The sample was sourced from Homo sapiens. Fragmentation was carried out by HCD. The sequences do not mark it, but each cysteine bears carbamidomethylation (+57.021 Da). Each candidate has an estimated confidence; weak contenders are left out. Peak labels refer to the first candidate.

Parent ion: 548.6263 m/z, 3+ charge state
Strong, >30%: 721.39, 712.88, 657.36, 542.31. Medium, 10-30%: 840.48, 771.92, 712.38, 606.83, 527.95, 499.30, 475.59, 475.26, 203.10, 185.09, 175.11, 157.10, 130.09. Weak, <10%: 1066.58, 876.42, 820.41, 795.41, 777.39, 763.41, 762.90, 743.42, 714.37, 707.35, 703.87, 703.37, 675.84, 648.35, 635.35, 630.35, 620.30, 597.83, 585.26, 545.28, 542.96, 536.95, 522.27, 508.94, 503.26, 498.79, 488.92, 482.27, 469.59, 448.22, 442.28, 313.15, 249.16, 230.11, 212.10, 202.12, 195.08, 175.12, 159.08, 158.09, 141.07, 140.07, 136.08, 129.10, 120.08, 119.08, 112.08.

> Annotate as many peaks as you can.
y13++ (721.39), y12++ (657.36), y13-NH3++ (712.88), y10++ (542.31), a2 (175.11), y11++ (606.83), b2 (203.10), y13-H2O++ (712.38), y8 (840.48), y5 (499.30), y14++ (771.92), b2-H2O (185.09), y4 (442.28), int TQ (230.11), y6 (630.35), y12-H2O++ (648.35), y1 (175.12), b3-H2O (313.15), parent-NH3+++ (542.96), y7 (743.42), int GPG (212.10), y14-H2O++ (762.90), y5-NH3 (482.27), y10-NH3 (1066.58), int TQ-CO (202.12), y9++ (498.79), y1-NH3 (158.09), y11-H2O++ (597.83)

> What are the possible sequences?
TTQTESRPLMGPGIR (0.99)

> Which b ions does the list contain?
b2.

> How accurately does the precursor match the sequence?
A theoretical m/z of 548.6226 puts the error at +6.7 ppm.

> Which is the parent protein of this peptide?
ATP-sensitive inward rectifier potassium channel 10 (KCNJ10, P78508), residues 12 to 26.